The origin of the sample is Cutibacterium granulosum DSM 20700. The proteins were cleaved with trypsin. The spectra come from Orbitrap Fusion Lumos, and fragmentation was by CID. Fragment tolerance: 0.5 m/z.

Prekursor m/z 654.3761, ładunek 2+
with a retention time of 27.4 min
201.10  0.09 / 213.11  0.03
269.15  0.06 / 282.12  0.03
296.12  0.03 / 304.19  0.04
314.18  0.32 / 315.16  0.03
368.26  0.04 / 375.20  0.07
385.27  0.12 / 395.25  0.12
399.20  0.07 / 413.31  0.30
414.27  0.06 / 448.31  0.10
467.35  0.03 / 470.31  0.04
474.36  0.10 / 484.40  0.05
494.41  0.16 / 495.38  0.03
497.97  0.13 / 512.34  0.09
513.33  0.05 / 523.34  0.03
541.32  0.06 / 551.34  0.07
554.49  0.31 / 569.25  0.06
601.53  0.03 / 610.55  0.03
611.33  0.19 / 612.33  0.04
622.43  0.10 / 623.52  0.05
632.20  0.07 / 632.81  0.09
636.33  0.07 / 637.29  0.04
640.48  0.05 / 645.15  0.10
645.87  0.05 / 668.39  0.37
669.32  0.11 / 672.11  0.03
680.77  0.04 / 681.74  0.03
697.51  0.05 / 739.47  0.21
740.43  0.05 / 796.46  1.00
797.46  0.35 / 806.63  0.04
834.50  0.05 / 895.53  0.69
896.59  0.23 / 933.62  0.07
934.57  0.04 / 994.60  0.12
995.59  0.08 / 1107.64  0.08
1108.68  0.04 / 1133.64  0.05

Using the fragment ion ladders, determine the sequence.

The neutral mass is 1306.738 Da for the 2+ precursor at m/z 654.3761.

Starting from water plus a proton (19.018), the y series reads from the C-terminus:
y2 304.19: +285.17 = possibly E + R, or V + W (order not shown)
y3 375.20: +71.01 = A
y4 474.36: +99.16 = V
y5 611.33: +136.97 = H
y6 668.39: +57.06 = G
y7 739.47: +71.08 = A
y8 796.46: +56.99 = G
y9 895.53: +99.07 = V
y10 994.60: +99.07 = V
y11 1107.64: +113.04 = L/I
Delta (MH+ - last y): 200.10 = possibly A + E, or L/I + S, or T + V (order not shown)

Reading from the N-terminal end, the b series starts at a proton (1.007):
b2 201.10: +200.09 = possibly A + E, or L/I + S, or T + V (order not shown)
b3 314.18: +113.08 = L/I
b4 413.31: +99.13 = V
b5 512.34: +99.03 = V
b 640.48: +128.14 = possibly K/Q, or A + G (order not shown)
b 697.51: +57.03 = G
b 834.50: +136.99 = H
b 933.62: +99.12 = V
b 1133.64: +200.02 = possibly A + E, or L/I + S, or T + V (order not shown)
The last b ion falls 156.09 short of MH+ minus water, which corresponds to R

Given the precursor mass, the b ion at 1133.64 and the y ion at 304.19 break bonds that are 129.08 apart: E

From these steps alone: [gap 200.09]LVVGAGHVAER. I and L are not distinguished.

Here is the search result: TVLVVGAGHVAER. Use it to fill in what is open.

200.09 Da is TV, whose residues add up to 200.116.
The whole peptide comes to 1306.736 Da, against 1306.738 measured.

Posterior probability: 99%
Fragment matches: 304.19: y2+ +ER | 375.20: y3+ +A | 474.36: y4+ +V | 611.33: y5+ +H | 668.39: y6+ +G | 739.47: y7+ +A | 796.46: y8+ +G | 895.53: y9+ +V | 448.31: y9++ | 994.60: y10+ +V | 497.97: y10++ | 1107.64: y11+ +L | 554.49: y11++ | 201.10: b2+ +TV | 314.18: b3+ +L | 413.31: b4+ +V | 512.34: b5+ +V | 640.48: b7+ +GA | 697.51: b8+ +G | 834.50: b9+ +H | 933.62: b10+ +V | 1133.64: b12+ +AE | 395.25: b4-H2O+ | 494.41: b5-H2O+ | 551.34: b6-H2O+ | 622.43: b7-H2O+ | 385.27: a4+ | 484.40: a5+ | 414.27: b4+ M+1 | 612.33: y5+ M+1 | 623.52: b7-H2O+ M+1 | 669.32: y6+ M+1 | 740.43: y7+ M+1 | 797.46: y8+ M+1 | 896.59: y9+ M+1 | 934.57: b10+ M+1 | 995.59: y10+ M+1 | 1108.68: y11+ M+1